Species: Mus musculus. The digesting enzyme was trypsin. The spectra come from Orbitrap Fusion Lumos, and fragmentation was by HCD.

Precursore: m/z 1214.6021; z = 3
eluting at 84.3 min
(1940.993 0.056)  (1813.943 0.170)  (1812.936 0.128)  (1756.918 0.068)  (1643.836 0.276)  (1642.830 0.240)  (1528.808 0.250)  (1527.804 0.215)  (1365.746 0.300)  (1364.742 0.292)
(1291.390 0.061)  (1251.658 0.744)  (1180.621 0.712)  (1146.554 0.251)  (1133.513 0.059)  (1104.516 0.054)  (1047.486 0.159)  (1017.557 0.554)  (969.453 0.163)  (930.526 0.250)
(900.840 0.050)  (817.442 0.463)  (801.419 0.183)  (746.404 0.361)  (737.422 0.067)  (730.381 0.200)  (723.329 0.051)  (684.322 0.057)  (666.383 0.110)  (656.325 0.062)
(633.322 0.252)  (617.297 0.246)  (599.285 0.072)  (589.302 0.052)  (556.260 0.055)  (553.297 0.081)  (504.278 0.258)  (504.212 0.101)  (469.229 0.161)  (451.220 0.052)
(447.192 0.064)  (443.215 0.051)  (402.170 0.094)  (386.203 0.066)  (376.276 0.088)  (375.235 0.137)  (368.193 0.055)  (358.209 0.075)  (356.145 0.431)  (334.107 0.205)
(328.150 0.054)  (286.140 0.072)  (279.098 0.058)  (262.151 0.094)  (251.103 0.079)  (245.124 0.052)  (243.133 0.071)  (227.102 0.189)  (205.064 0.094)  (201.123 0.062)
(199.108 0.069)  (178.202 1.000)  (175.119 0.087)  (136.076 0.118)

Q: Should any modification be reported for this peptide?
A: Yes. Mods: oxidation on M1.

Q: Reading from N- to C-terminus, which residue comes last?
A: R = arginine.

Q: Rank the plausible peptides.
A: M(ox)GELGLLAMDVPEELSGAGLDYLAYSIALEEISR
ID confidence: 0.99
Alternatives: none in contention

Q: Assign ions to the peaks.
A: 136.076 (immonium Y), 175.119 (y1+), 199.108 (int PE-CO), 201.123 (int LS), 205.064 (b2+), 227.102 (int PE), 243.133 (int EL), 245.124 (y2-NH3+), 251.103 (int YS), 262.151 (y2+), 279.098 (int DY), 286.140 (int GLD), 334.107 (b3+), 356.145 (int PEE), 358.209 (y3-NH3+), 375.235 (y3+), 443.215 (int ALEE), 447.192 (b4+), 469.229 (int PEEL), 504.212 (b5+), 504.278 (y4+), 553.297 (b6-CH4SO+), 556.260 (int PEELS), 589.302 (a6+), 599.285 (b6-H2O+), 617.297 (b6+), 633.322 (y5+), 666.383 (b7-CH4SO+), 730.381 (b7+), 737.422 (b8-CH4SO+), 746.404 (y6+), 801.419 (b8+), 817.442 (y7+), 930.526 (y8+), 1017.557 (y9+), 1047.486 (b10+), 1146.554 (b11+), 1180.621 (y10+), 1251.658 (y11+), 1364.742 (y12+), 1365.746 (y12+ isotope), 1527.804 (y13+), 1528.808 (y13+ isotope), 1642.830 (y14+), 1643.836 (y14+ isotope), 1812.936 (y16+), 1813.943 (y16+ isotope), 1940.993 (y18+)

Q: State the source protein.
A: Short-chain specific acyl-CoA dehydrogenase, mitochondrial (Acads, Q07417), residues 74 to 107.

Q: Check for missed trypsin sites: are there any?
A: The peptide contains none.

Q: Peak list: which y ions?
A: y1, y2, y3, y4, y5, y6, y7, y8, y9, y10, y11, y12, y13, y14, y16 and y18.

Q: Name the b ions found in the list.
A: b2, b3, b4, b5, b6, b7, b8, b10 and b11.